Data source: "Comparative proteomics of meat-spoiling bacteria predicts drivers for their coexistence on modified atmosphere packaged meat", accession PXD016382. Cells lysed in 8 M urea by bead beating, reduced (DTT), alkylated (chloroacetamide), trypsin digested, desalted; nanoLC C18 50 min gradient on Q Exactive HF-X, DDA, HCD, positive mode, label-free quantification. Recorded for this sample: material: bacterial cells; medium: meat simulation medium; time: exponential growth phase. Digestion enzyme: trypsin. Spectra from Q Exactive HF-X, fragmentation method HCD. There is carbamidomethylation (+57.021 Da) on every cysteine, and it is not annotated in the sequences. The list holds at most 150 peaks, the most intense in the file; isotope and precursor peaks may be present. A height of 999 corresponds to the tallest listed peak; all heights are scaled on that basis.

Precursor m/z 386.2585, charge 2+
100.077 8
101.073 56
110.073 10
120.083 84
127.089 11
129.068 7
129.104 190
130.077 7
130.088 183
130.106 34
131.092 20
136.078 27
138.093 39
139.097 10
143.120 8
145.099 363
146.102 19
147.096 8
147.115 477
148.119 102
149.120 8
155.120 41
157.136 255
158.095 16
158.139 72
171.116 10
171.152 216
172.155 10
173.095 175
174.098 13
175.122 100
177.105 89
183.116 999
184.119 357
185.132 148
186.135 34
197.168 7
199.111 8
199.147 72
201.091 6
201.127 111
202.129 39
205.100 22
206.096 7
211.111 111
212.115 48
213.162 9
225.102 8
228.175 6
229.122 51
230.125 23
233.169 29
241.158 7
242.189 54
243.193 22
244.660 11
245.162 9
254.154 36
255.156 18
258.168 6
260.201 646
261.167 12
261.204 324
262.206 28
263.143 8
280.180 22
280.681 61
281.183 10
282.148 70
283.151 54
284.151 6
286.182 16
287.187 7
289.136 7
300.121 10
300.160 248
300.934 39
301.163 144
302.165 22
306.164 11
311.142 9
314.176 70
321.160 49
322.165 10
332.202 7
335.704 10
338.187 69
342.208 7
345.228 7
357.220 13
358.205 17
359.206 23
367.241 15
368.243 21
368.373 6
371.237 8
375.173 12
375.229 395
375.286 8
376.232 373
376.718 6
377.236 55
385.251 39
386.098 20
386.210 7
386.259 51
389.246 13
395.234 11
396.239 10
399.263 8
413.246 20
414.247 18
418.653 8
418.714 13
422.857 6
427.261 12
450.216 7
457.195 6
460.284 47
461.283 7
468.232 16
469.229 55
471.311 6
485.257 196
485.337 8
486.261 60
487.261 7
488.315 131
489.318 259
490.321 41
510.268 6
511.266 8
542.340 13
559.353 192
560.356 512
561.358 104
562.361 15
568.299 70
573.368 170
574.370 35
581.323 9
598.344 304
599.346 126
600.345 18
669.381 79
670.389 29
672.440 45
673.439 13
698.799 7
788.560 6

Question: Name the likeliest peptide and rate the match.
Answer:
- VVLAEIK (0.99)

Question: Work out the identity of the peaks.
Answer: 147.115 y1+ | 260.201 y2+ | 389.246 y3+ | 460.284 y4+ | 573.368 y5+ | 672.440 y6+ | 199.147 b2+ | 129.104 y1-H2O+ | 130.088 y1-NH3+ | 242.189 y2-H2O+ | 371.237 y3-H2O+ | 171.152 a2+ | 386.259 parent++ | 314.176 int. LAE | 413.246 int. VLAE | 427.261 int. LAEI | 130.106 y1-H2O+ isotope | 131.092 y1-NH3+ isotope | 148.119 y1+ isotope | 172.155 a2+ isotope | 243.193 y2-H2O+ isotope | 574.370 y5+ isotope | 673.439 y6+ isotope

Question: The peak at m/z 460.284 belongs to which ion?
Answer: The peak at m/z 460.284 is assigned to y4+, which represents the last 4 residues (AEIK), charge 1+.